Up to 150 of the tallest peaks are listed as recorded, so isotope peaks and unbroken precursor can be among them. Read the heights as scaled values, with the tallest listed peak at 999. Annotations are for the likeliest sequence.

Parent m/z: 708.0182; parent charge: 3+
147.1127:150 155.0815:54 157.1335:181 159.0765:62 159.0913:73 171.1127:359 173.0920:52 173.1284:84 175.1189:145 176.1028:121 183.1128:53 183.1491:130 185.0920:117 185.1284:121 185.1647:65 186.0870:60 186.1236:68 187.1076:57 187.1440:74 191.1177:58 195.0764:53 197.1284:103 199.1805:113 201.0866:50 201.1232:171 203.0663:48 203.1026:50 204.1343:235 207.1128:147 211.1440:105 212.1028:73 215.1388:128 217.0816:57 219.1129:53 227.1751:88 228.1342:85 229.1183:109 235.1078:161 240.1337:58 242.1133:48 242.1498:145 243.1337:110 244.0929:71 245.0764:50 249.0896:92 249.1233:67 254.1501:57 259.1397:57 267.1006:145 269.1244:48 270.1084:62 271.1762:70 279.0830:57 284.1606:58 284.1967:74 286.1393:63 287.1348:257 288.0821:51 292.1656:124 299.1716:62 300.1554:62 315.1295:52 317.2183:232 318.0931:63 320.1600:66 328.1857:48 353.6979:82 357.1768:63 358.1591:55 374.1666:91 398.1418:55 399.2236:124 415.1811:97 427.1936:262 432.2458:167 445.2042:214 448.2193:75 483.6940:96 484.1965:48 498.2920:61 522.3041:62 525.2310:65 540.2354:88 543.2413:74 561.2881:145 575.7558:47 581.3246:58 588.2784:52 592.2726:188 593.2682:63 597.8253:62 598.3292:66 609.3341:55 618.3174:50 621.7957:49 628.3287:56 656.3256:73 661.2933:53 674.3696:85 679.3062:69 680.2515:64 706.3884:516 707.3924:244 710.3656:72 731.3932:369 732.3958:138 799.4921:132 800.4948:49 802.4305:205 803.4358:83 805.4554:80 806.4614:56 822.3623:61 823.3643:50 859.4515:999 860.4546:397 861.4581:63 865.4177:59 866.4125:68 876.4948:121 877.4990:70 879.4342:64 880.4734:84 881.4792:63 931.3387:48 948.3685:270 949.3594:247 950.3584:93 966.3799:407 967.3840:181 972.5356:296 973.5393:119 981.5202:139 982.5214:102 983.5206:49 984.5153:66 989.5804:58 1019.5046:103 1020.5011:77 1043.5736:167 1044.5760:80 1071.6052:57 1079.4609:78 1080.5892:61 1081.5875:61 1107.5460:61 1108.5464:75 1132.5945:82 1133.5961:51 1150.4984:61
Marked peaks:
147.1127 y1
204.1343 y2
317.2183 y3
432.2458 y4
561.2881 y5
674.3696 y6
731.3932 y7
802.4305 y8
859.4515 y9
972.5356 y10
1043.5736 y11
159.0765 b1
287.1348 b2
374.1666 b3
445.2042 b4
592.2726 b5
679.3062 b6
966.3799 b9
1079.4609 b10
1150.4984 b11
186.1236 y2-H2O
187.1076 y2-NH3
269.1244 b2-H2O
270.1084 b2-NH3
427.1936 b4-H2O
661.2933 b6-H2O
948.3685 b9-H2O
949.3594 b9-NH3
259.1397 a2
157.1335 int LA-CO
171.1127 int GL
185.1284 int LA
186.0870 int GAG
191.1177 int AF-CO
201.1232 int DL-CO
203.0663 int SD
207.1128 int FS-CO
215.1388 int LE-CO
217.0816 int ED-CO
219.1129 int AF
229.1183 int DL
235.1078 int FS
242.1498 int GLA
243.1337 int LE
245.0764 int ED
286.1393 int DGL
288.0821 int DDG
299.1716 int IGAG
300.1554 int GLE
318.0931 int SDD
357.1768 int DGLA
358.1591 int LED
415.1811 int GLED
732.3958 y7 13C
803.4358 y8 13C
860.4546 y9 13C
861.4581 y9 13C2
950.3584 b9-NH3 13C
967.3840 b9 13C
973.5393 y10 13C
1044.5760 y11 13C
Peptide: [+57.0215]-TQSAFSDDGLAIGAGLEDLGK
Confidence: fairly high
Chemical formula: C90H144N24O35 | Precursor error: +4.8 ppm | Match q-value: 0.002 | Taxon: Roseburia intestinalis | Observed mass: 2121.033 Da

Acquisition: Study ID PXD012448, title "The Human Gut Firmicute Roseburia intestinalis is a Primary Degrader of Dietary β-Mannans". The biological source of the sample is Roseburia intestinalis L1-82. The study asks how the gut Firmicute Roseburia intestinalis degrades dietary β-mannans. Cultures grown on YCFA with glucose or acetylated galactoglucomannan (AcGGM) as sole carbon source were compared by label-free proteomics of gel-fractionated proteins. Conditions of this sample: strain: L1-82; genome: PRJNA30005; medium: YCFA with 0.5% glucose; time: mid-exponential phase. Protein cleavage by trypsin. Precursors were fragmented using HCD; instrument: Q Exactive.